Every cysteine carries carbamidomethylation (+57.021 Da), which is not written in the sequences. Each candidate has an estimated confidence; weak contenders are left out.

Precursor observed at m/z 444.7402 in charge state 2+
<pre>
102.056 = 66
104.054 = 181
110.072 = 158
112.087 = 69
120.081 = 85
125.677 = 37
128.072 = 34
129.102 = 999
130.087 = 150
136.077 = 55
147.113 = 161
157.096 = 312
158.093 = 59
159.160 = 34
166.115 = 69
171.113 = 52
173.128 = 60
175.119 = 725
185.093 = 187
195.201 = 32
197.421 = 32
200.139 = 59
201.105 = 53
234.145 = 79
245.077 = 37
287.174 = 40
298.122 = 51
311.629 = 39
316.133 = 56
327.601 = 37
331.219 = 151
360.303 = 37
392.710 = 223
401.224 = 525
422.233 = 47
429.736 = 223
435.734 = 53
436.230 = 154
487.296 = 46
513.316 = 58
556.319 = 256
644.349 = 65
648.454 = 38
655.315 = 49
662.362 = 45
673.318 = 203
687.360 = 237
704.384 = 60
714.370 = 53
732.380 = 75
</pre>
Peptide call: SPMLERR (0.90)
PTMs: none; Monoisotopic mass: 887.4647 Da; Error: +1.3 ppm; Share of listed intensity explained: 52%; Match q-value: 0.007; Protein match: Synaptopodin (SYNPO, Q8N3V7); Location: 501-507; Species: Homo sapiens; Observed mass: 887.466 Da; Order taken from the database: L4-E5
Labelled peaks:
- imm(E), 102.056
- imm(M), 104.054
- imm(R-NH3), 112.087
- a2, 157.096
- y1-NH3, 158.093
- y1, 175.119
- b2, 185.093
- y4 2+, 287.174
- b3-H2O, 298.122
- b3, 316.133
- y2, 331.219
- y6-NH3 2+, 392.710
- y6 2+, 401.224
- precursor-H2O 2+, 435.734
- precursor-NH3 2+, 436.230
- y4-NH3, 556.319
- y5-NH3, 687.360
- y5, 704.384
- b6, 714.370

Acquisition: The material is from Homo sapiens. Cleaved with trypsin. MS instrument: Q Exactive HF.